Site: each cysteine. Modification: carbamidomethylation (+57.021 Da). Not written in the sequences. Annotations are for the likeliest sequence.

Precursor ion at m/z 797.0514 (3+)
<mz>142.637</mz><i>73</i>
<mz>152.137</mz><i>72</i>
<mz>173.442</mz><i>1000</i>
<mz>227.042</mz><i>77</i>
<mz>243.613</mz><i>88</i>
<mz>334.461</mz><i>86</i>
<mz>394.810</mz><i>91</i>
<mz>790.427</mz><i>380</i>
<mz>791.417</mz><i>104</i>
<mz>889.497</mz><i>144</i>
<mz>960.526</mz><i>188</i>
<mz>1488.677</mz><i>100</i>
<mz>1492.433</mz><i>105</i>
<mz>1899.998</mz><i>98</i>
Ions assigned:
790.43 y8
960.53 y10
889.50 y9
Rank 1: CLTVNPQDNNCLAVGASGPFVR
Reliability: uncertain

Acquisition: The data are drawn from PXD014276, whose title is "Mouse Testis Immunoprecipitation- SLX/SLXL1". Organism of origin: Mus musculus. Sample conditions: material: testis lysate; treatment: SLX/SLXL1 antibody immunoprecipitation. Proteins were subjected to digestion with trypsin. These are HCD spectra.